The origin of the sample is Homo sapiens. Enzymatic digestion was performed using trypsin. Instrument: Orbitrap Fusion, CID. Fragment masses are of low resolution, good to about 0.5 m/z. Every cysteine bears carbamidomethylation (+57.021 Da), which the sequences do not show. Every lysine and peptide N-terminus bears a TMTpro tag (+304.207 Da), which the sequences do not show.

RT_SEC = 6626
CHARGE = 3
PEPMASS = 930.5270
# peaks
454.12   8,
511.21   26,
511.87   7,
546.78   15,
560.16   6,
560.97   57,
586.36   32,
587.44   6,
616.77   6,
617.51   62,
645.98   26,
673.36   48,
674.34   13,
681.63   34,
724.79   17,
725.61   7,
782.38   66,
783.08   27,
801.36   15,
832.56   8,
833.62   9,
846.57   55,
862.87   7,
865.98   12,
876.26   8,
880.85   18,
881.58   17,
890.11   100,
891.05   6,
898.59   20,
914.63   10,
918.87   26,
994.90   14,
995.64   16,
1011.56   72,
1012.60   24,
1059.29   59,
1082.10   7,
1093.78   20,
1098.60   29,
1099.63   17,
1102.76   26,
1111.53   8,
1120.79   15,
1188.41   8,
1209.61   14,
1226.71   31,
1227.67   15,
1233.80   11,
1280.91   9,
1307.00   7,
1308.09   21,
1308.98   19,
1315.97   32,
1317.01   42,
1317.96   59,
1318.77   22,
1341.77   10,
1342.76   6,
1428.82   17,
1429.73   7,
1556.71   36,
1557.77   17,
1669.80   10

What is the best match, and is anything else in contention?
KGLNVIGASDQSPLQSPSNLR
Match probability: 0.99
Also possible: none

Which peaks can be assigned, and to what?
586.36 -> y5; 673.36 -> y6; 801.36 -> y7; 914.63 -> y8; 1011.56 -> y9; 1098.60 -> y10; 1226.71 -> y11; 1341.77 -> y12; 1428.82 -> y13; 1556.71 -> y15; 1669.80 -> y16; 1120.79 -> b5; 560.97 -> b5 2+; 1233.80 -> b6; 617.51 -> b6 2+; 645.98 -> b7 2+; 681.63 -> b8 2+; 782.38 -> b10 2+; 846.57 -> b11 2+; 890.11 -> b12 2+; 994.90 -> b14 2+; 1059.29 -> b15 2+; 1308.09 -> b20 2+; 1209.61 -> y11-NH3; 1093.78 -> b16-H2O 2+; 1102.76 -> b16 2+ or b5-H2O; 587.44 -> y5 13C; 674.34 -> y6 13C; 1012.60 -> y9 13C; 1099.63 -> y10 13C; 1227.67 -> y11 13C; 1342.76 -> y12 13C; 1429.73 -> y13 13C; 1557.77 -> y15 13C